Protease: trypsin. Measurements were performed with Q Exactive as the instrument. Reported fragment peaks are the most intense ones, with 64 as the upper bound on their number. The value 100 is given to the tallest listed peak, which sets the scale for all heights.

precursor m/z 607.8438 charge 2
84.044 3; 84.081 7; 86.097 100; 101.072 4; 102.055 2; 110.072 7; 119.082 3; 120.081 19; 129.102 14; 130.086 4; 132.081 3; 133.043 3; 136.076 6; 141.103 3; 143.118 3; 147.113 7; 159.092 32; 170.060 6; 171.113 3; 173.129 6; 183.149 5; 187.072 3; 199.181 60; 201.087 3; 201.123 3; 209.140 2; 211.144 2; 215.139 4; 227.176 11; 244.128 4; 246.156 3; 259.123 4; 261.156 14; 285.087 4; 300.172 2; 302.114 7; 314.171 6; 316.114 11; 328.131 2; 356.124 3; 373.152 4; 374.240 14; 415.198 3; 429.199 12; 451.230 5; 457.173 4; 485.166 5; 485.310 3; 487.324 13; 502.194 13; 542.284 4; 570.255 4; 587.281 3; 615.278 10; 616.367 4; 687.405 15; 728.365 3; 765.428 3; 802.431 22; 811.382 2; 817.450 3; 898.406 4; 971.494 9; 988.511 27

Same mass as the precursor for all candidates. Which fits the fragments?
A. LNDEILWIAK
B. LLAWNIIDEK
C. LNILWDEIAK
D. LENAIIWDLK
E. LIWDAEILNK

Chosen: E (LIWDAEILNK). Matched b and y ions by option: 1 for A, 3 for B, 1 for C, 1 for D and 10 for E.

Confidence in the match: 99%
Ions assigned:
84.044,Imm-E-18
84.081,Imm-K-17
86.097,Imm-L/I
102.055,Imm-E
129.102,y1-18
130.086,y1-17
147.113,y1
159.092,Imm-W
187.072,int. DA
199.181,a2
201.087,int. AE
227.176,b2
244.128,y2-17
261.156,y2
300.172,y5-17^2
302.114,int. WD
314.171,int. AEI
316.114,int. DAE
373.152,int. WDA
374.240,y3
415.198,int. IWD
429.199,int. DAEI
487.324,y4
502.194,int. WDAE
616.367,y5
687.405,y6
728.365,b6
802.431,y7
988.511,y8